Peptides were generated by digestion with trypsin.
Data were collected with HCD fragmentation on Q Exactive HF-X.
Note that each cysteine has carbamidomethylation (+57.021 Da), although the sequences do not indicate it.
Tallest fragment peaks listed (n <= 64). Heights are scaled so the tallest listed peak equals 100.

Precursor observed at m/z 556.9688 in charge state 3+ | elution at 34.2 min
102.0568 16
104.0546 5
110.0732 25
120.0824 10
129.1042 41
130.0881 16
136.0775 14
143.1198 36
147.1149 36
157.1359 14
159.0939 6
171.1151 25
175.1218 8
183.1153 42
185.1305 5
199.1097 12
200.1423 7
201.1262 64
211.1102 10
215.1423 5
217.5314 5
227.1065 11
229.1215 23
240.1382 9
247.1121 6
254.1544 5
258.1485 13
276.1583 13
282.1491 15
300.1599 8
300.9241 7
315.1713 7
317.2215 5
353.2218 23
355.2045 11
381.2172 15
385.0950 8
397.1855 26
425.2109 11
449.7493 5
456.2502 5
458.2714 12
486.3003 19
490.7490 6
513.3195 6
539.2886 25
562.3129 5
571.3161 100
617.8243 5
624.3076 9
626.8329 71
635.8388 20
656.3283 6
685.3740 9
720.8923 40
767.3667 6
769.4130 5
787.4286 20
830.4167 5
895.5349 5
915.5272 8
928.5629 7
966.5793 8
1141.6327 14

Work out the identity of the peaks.
* 571.32 = y10^2
* 626.83 = y11-H2O^2
* 201.13 = a2
* 129.10 = y1-H2O
* 720.89 = y13^2
* 147.11 = y1
* 143.12 = internal VA-CO
* 171.12 = internal VA
* 229.12 = b2
* 635.84 = y11^2
* 787.43 = y7
* 486.30 = y4
* 130.09 = y1-NH3
* 102.06 = a1
* 381.22 = b4-H2O
* 282.15 = b3-H2O
* 1141.63 = y10
* 276.16 = y2
* 258.15 = y2-H2O
* 199.11 = internal EP-CO
* 458.27 = y8^2
* 227.11 = internal EP
* 355.20 = internal PEK
* 211.11 = b2-H2O
* 685.37 = y12^2
* 915.53 = y8
* 300.16 = b3
* 562.31 = y10-H2O^2
* 769.41 = y7-H2O
* 449.75 = y8-NH3^2
* 456.25 = internal PEKT

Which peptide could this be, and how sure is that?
{"EVAVEPEKTEAPIEK": 0.99}

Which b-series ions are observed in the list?
b2 and b3.